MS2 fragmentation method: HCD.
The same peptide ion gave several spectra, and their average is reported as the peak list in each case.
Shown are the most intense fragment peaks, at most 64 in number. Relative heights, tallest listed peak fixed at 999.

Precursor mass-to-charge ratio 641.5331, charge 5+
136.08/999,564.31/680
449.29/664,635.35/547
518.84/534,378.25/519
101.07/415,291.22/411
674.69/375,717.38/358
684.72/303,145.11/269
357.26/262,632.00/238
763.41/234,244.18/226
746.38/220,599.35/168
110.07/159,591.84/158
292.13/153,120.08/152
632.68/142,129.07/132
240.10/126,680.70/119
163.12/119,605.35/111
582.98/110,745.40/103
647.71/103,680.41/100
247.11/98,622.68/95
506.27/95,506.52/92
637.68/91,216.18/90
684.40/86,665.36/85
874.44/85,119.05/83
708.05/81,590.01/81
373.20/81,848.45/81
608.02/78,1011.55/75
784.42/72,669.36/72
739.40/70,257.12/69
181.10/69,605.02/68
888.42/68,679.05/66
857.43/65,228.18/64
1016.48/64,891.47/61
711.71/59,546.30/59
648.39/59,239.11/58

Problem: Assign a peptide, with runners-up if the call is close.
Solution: (+144.10)-VIPALGK(+144.10)S(+79.97)PPHHSGFQQYQQADASK(+144.10) (98%)

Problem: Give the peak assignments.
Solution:
m/z 136.08: immonium Y
m/z 564.31: y4
m/z 449.29: y3
m/z 635.35: y5
m/z 518.84: b8-H3PO4++
m/z 378.25: y2
m/z 101.07: immonium Q
m/z 291.22: y1
m/z 674.69: b16+++
m/z 717.38: b17+++
m/z 145.11: cleaved tag
m/z 357.26: b2
m/z 632.00: b15+++
m/z 763.41: y6
m/z 244.18: b1
m/z 746.38: y6-NH3
m/z 110.07: immonium H
m/z 292.13: int QY
m/z 120.08: immonium F
m/z 582.98: b14+++
m/z 745.40: y6-H2O
m/z 216.18: a1
m/z 874.44: y7-NH3
m/z 373.20: y6-H2O++
m/z 257.12: int QQ
m/z 891.47: y7
m/z 546.30: y4-H2O

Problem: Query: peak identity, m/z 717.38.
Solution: You are looking at b17+++ at m/z 717.38, which corresponds to the first 17 residues (VIPALGKSPPHHSGFQQ), charge 3+.

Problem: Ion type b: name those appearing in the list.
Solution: b1, b2, b14, b15, b16 and b17.

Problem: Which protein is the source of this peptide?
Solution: Nonsense-mediated mRNA decay factor SMG7 (Smg7, Q5RJH6), residues 725 to 749.

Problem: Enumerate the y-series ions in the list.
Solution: y1, y2, y3, y4, y5, y6 and y7.